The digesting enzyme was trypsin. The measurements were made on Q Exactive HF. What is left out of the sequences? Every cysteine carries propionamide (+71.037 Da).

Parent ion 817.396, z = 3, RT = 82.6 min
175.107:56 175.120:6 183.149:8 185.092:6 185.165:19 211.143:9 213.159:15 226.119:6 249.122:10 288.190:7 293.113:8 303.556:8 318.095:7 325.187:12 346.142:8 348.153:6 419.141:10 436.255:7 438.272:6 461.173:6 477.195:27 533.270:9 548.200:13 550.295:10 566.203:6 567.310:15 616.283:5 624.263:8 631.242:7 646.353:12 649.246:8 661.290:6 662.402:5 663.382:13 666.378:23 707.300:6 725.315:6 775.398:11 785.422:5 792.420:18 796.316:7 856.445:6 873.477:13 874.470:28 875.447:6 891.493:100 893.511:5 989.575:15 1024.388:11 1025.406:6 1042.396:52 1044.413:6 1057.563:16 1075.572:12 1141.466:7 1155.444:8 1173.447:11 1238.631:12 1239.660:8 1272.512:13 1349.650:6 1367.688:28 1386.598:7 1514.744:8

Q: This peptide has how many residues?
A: Residue count: 23.

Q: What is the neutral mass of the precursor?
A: 2449.166 Da, which is the difference m/z − 1.00728 multiplied by 3.

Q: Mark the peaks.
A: 175.107: y2, 288.190: y3, 226.119: b3, 436.255: b5, 550.295: b6, 663.382: b7, 792.420: b8, 891.493: b9, 1075.572: b11, 1238.631: b12, 1367.688: b13, 1514.744: b14, 533.270: b6-NH3, 646.353: b7-NH3, 775.398: b8-NH3, 873.477: b9-H2O, 874.470: b9-NH3, 1057.563: b11-H2O, 1349.650: b13-H2O, 183.149: internal-PL-CO, 185.092: internal-PS, 185.165: internal-VI-CO, 211.143: internal-PL, 213.159: internal-VI, 249.122: internal-FT, 293.113: internal-YE, 325.187: internal-PLN, 346.142: internal-DMV, 348.153: internal-PSY, 419.141: internal-TSDD, 438.272: internal-PLNL, 477.195: internal-PSYE, 567.310: internal-PLNLE, 624.263: internal-PSYEF, 666.378: internal-PLNLEV, 725.315: internal-PSYEFT

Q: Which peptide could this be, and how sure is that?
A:
  GPAPLNLEVPSYEFTSDDMVIVG [99%]

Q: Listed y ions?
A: y2 and y3.